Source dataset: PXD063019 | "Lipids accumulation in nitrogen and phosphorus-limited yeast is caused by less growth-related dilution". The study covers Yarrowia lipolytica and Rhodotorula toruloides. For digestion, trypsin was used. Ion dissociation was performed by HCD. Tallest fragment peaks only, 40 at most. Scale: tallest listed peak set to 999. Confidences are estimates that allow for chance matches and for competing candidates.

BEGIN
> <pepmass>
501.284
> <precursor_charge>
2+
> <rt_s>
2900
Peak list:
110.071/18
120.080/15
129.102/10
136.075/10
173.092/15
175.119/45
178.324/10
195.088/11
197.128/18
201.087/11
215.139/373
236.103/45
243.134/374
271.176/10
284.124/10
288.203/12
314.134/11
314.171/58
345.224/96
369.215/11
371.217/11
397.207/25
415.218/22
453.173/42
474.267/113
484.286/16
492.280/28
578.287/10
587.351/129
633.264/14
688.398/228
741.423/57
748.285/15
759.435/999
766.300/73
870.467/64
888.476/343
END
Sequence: IEATLEGIR [0.99]
Mods: none
Molecular formula: C43H76N12O15
Calculated mass: 1000.5553 Da
Matched intensity: 90%
Cleavages seen: 8 of 8
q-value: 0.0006
Identified fragments:
| m/z | ion |
|---|---|
| 759.435 | y_7 |
| 243.134 | b_2 |
| 215.139 | a_2 |
| 888.476 | y_8 |
| 688.398 | y_6 |
| 587.351 | y_5 |
| 474.267 | y_4 |
| 345.224 | y_3 |
| 870.467 | y_8-H2O |
| 314.171 | b_3 |
| 741.423 | y_7-H2O |
| 175.119 | y_1 |
| 492.280 | precursor-H2O²⁺ |
| 397.207 | b_4-H2O |
| 415.218 | b_4 |
| 173.092 | internal-AT |
| 288.203 | y_2 |
| 371.217 | y_7-H2O²⁺ |
| 201.087 | internal-EA |
| 271.176 | y_2-NH3 |